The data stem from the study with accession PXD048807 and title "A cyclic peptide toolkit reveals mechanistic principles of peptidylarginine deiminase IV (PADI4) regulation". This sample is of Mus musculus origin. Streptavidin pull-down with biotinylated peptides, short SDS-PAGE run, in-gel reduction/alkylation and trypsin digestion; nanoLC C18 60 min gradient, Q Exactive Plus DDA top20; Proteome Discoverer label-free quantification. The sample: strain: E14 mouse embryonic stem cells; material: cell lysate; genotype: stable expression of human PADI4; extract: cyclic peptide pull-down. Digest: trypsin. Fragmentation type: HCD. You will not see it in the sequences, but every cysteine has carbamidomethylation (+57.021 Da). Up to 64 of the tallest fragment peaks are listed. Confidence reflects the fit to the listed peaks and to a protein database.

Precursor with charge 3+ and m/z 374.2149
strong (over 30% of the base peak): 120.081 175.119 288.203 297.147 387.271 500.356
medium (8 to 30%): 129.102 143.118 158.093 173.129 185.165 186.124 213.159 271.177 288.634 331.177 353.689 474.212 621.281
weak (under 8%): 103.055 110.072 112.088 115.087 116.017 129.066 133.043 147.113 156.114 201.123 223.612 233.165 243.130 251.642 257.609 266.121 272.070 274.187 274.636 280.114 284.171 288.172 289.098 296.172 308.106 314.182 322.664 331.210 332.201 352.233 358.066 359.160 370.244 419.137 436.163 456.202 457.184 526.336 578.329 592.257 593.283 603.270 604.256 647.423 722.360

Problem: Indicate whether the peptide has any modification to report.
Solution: Modifications to report: none.

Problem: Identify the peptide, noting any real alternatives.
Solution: GKQCFLVLR
Confidence in the match: very high, 99%

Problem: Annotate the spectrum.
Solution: 175.119 y1 | 288.203 y2 | 387.271 y3 | 500.356 y4 | 647.423 y5 | 186.124 b2 | 314.182 b3 | 474.212 b4 | 621.281 b5 | 158.093 y1-NH3 | 271.177 y2-NH3 | 370.244 y3-NH3 | 296.172 b3-H2O | 456.202 b4-H2O | 457.184 b4-NH3 | 603.270 b5-H2O | 604.256 b5-NH3 | 593.283 a5 | 185.165 int LV-CO | 213.159 int LV | 280.114 int CF-CO | 289.098 int QC | 308.106 int CF | 436.163 int QCF | 112.088 immonium R-NH3 | 120.081 immonium F | 133.043 immonium C(cam)